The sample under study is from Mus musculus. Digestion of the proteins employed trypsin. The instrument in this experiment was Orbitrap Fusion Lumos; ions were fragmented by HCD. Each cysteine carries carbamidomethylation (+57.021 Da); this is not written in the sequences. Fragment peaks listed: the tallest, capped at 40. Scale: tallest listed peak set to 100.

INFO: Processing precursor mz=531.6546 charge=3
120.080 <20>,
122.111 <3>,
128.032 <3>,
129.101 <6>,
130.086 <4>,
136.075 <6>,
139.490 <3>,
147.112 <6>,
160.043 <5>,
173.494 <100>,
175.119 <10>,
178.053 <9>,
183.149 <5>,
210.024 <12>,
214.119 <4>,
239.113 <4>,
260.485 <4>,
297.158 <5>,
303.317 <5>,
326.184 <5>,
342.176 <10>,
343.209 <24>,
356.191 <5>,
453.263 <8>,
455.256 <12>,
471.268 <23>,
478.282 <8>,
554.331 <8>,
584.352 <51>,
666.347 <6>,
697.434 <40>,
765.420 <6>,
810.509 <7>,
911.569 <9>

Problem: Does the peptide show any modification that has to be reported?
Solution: No modifications to list.

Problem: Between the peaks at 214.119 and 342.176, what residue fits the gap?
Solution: The spacing comes out at 128.057. That corresponds to glutamine (Q), residue mass 128.059.

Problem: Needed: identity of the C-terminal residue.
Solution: Arginine, symbol R.

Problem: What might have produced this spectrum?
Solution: VNQLVQTLILQPAR (prob. 99%)

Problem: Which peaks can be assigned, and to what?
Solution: 175.119 (y(1)+); 214.119 (b(2)+); 297.158 (QPA internal); 326.184 (y(3)-NH3+); 342.176 (b(3)+); 343.209 (y(3)+); 356.191 (NQL internal); 471.268 (y(4)+); 554.331 (b(5)+); 584.352 (y(5)+); 697.434 (y(6)+); 765.420 (b(7)-H2O+); 911.569 (y(8)+)

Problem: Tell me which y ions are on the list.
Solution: y1, y3, y4, y5, y6 and y8.

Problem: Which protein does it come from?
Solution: Rho GTPase activating protein 4 (Arhgap4, B1AUY3), residues 701 to 714; it is shared, with other genes numbering 1.

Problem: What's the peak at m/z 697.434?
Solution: Peak at m/z 697.434, assigned y(6)+: the last 6 residues (ILQPAR), charge 1+.